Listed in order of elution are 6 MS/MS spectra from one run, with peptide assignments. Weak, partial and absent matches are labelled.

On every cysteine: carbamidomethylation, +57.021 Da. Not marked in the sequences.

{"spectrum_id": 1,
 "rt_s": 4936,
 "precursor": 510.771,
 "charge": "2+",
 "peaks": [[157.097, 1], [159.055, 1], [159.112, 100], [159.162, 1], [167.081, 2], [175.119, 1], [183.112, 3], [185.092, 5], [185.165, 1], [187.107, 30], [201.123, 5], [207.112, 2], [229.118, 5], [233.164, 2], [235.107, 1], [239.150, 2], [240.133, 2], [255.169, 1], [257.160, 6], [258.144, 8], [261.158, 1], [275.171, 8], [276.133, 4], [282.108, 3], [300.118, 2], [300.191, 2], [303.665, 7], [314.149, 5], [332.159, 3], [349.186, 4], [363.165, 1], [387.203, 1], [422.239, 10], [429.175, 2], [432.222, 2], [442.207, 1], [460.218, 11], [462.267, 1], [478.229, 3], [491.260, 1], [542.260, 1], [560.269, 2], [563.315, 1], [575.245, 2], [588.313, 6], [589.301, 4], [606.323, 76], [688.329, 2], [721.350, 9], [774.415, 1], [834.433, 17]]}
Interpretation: SVLDPSFQK - 0.99
Elemental formula: C46H73N11O15
Intensity explained: 89%
Taxon: Pseudomonas aeruginosa
Precursor neutral mass: 1019.527 Da
Interpreted peaks: 157.10 is PS-CO internal; 159.11 is a2; 167.08 is PS-H2O internal; 185.09 is PS internal; 187.11 is b2; 201.12 is LD-CO internal; 207.11 is SF-CO internal; 229.12 is LD internal; 235.11 is SF internal; 257.16 is y2-H2O; 258.14 is y2-NH3; 275.17 is y2; 276.13 is FQ internal; 282.11 is DPS-H2O internal; 300.12 is DPS internal; 300.19 is b3; 303.67 is y5++; 314.15 is PSF-H2O internal; 332.16 is PSF internal; 363.17 is SFQ internal; 422.24 is y3; 460.22 is PSFQ internal; 491.26 is y4-H2O; 588.31 is y5-H2O; 589.30 is y5-NH3; 606.32 is y5; 721.35 is y6; 834.43 is y7

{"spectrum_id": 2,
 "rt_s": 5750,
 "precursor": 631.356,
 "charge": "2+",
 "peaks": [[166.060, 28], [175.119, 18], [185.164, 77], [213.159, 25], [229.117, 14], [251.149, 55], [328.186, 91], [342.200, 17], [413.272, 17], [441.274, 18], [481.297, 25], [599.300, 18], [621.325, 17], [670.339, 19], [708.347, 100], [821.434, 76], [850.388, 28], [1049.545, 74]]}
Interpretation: VIDLISSSTAGAK - 0.90
Elemental formula: C54H96N14O20
Intensity explained: 73%
Taxon: Pseudomonas aeruginosa
Precursor neutral mass: 1260.697 Da
Interpreted peaks: 185.16 is a2; 213.16 is b2; 229.12 is ID internal; 328.19 is b3; 342.20 is IDL internal; 413.27 is a4; 441.27 is b4; 621.33 is y7; 708.35 is y8; 821.43 is y9; 1049.55 is y11

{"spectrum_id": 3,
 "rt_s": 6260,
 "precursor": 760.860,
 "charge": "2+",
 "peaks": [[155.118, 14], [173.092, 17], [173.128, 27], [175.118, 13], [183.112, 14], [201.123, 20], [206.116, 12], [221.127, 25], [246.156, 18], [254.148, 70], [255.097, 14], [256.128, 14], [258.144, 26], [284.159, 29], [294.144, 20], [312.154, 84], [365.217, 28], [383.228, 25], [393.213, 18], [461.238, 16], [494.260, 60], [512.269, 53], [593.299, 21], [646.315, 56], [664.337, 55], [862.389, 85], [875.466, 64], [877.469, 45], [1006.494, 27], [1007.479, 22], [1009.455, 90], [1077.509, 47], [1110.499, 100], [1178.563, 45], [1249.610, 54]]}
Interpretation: [-17.0265]-QVTVTFTDANGEQK - 0.90
Elemental formula: C65H101N17O25
Intensity explained: 53%
Taxon: Pseudomonas aeruginosa
Precursor neutral mass: 1519.705 Da
Interpreted peaks: 173.13 is VT-CO internal; 183.11 is a2; 201.12 is VT internal; 258.14 is y2-NH3; 284.16 is a3; 294.14 is b3-H2O; 312.15 is b3; 393.21 is b4-H2O; 461.24 is y4; 494.26 is b5-H2O; 512.27 is b5; 646.32 is y6; 862.39 is y8; 1009.46 is y9; 1110.50 is y10

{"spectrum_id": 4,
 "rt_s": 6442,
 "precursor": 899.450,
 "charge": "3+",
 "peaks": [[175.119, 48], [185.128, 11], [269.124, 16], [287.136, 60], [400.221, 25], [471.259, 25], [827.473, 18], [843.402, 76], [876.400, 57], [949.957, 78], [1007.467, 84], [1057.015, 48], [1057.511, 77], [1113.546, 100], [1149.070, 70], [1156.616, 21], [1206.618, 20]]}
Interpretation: ASQLALVDNVPTVRPGSDGHTYQDR - 0.90
Elemental formula: C114H182N36O40
Intensity explained: 93%
Taxon: Pseudomonas aeruginosa
Precursor neutral mass: 2695.328 Da
Interpreted peaks: 175.12 is y1; 185.13 is LA internal; 269.12 is b3-H2O; 287.14 is b3; 400.22 is b4; 471.26 is b5; 843.40 is y15++; 876.40 is y7; 949.96 is y17++; 1007.47 is y18++; 1057.02 is y19++; 1057.51 is y19++ isotope; 1113.55 is y20++; 1149.07 is y21++

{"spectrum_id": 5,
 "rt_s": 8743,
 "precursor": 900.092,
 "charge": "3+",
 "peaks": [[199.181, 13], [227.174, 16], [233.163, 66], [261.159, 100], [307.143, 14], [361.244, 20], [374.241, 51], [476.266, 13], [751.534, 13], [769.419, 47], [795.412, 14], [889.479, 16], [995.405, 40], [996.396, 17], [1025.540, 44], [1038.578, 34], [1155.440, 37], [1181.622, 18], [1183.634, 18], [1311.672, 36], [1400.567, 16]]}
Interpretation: LLQTLAANNVFLSSACGGGGTCAQCK - 0.60
Precursor neutral mass: 2697.254 Da
Interpreted peaks: 199.18 is a2; 227.17 is b2; 307.14 is y2; 995.41 is y10; 1038.58 is b10; 1155.44 is y11
Further peaks fit a co-eluting peptide: FLLLEGVHQNAVDTLK, charge 2, m/z 899.00; its peaks: 261.16 is b2; 361.24 is y3; 374.24 is b3; 1025.54 is y9; 1181.62 is y11

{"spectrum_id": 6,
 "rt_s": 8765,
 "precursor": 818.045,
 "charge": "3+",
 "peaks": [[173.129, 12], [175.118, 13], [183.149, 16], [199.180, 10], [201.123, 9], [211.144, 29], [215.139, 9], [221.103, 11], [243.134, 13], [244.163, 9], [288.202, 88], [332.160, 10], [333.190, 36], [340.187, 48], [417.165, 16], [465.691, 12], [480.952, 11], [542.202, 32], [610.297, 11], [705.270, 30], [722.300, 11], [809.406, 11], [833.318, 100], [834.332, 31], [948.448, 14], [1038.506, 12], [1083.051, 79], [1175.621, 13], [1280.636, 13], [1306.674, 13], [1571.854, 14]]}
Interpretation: M[+15.9949]HEQYQPLEIETQAQNYWK - 0.99
Elemental formula: C109H158N28O35S
Intensity explained: 45%
Taxon: Pseudomonas aeruginosa
Precursor neutral mass: 2451.113 Da
Interpreted peaks: 221.10 is b2-CH4SO; 333.19 is y2; 340.19 is PLE internal; 417.17 is b6++; 465.69 is b7++; 542.20 is b4; 610.30 is y4; 705.27 is b5; 809.41 is y6; 833.32 is b6; 1038.51 is y8; 1280.64 is y10

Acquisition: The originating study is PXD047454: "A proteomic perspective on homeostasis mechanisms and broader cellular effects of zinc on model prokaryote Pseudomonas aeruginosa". Organism of origin: Pseudomonas aeruginosa PAO1. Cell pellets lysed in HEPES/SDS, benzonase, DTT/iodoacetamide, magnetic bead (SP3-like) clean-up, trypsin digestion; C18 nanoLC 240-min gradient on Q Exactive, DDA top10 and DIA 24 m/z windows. Sample details: material: cells; medium: M9 minimal medium; time: 16 h (mid-log phase). Protease: trypsin. The spectra were recorded on Q Exactive.